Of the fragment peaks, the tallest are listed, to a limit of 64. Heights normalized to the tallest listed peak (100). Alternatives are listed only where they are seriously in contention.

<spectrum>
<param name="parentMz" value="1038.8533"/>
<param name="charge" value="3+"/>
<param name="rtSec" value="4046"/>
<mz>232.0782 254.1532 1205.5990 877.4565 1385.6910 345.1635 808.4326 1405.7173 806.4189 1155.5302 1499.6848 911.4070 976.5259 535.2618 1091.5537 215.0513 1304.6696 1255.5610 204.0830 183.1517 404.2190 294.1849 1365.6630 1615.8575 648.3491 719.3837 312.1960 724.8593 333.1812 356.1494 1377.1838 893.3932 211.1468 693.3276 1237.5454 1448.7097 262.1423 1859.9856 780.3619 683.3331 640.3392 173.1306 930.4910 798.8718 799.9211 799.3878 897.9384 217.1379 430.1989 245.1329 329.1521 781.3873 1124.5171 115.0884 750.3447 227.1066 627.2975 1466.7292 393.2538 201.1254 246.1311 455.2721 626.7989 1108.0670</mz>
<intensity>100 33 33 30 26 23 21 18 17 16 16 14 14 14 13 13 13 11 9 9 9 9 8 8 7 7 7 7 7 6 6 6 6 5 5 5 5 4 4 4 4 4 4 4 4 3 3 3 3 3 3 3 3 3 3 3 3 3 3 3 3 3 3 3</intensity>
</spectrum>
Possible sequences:
* AC(+57.02)IPEESIHSMPFPITVNDVASAIMAADK (confidence 99%)
Monoisotopic mass: 3113.4872 Da; Intensity explained: 79%; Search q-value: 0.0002; Observed mass: 3113.538 Da
Marked peaks: {"173.1306": "int. SI-CO", "183.1517": "int. IP-CO", "201.1254": "int. SI", "204.0830": "a2", "211.1468": "int. IP", "217.1379": "int. PF-CO", "227.1066": "int. PE", "232.0782": "b2", "245.1329": "int. PF", "262.1423": "y2", "294.1849": "int. PIT-H2O", "312.1960": "int. PIT", "329.1521": "int. VND", "333.1812": "y3", "345.1635": "b3", "356.1494": "int. PEE", "404.2190": "y4", "430.1989": "int. TVND", "455.2721": "int. PFPI", "535.2618": "y5", "640.3392": "int. PITVND", "648.3491": "y6", "693.3276": "int. PEESIH", "719.3837": "y7", "750.3447": "b13++", "798.8718": "b14++", "799.9211": "y16-NH3++", "806.4189": "y8", "808.4326": "y16++", "877.4565": "y9", "930.4910": "y18++", "976.5259": "y10", "1091.5537": "y11", "1108.0670": "y21++", "1124.5171": "b10", "1205.5990": "y12", "1237.5454": "b11-H2O", "1255.5610": "b11", "1304.6696": "y13", "1377.1838": "y26-NH3++", "1385.6910": "y26++", "1405.7173": "y14", "1499.6848": "b13", "1615.8575": "y16", "1859.9856": "y18"}

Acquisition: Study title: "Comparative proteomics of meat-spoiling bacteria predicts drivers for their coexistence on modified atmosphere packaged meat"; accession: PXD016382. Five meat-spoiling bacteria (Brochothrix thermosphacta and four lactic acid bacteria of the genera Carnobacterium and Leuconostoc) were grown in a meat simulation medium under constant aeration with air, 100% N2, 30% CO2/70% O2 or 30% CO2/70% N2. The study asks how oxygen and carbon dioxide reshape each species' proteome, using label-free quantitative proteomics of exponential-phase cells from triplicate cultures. The sample: material: bacterial cells; medium: meat simulation medium; time: exponential growth phase. Digestion enzyme: trypsin. The peptide ions were fragmented by HCD; the mass spectrometer was Q Exactive HF-X.